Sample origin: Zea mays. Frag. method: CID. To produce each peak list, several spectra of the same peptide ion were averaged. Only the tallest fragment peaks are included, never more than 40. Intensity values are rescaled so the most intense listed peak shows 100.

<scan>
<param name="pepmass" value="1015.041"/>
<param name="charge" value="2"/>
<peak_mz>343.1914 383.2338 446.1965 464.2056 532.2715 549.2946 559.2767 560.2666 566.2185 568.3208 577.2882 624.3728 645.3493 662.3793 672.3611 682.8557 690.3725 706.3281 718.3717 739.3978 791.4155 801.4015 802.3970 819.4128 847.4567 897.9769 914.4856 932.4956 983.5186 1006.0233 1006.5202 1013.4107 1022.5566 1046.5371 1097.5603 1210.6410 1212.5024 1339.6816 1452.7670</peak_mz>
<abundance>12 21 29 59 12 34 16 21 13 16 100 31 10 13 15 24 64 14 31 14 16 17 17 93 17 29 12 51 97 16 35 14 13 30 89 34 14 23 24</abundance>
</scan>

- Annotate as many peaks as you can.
  343.1914 TQI internal | 383.2338 y3 | 446.1965 b4-H2O | 464.2056 b4 | 549.2946 a5 | 559.2767 b5-H2O | 560.2666 b5-NH3 | 577.2882 b5 | 624.3728 y5 | 662.3793 a6 | 672.3611 b6-H2O | 690.3725 b6 | 718.3717 y12-NH3++ | 739.3978 y6 | 791.4155 a7 | 801.4015 b7-H2O | 802.3970 b7-H2O M+1 | 819.4128 b7 | 847.4567 y14++ | 897.9769 y15++ | 914.4856 b8-H2O | 932.4956 b8 | 983.5186 y8 | 1006.0233 precursor-H2O++ | 1006.5202 precursor-NH3++ | 1046.5371 b9 | 1097.5603 y9 | 1210.6410 y10 | 1339.6816 y11 | 1452.7670 y12

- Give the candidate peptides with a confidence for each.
  AYTQILEINPFDQIVHK
Est. probability: 0.99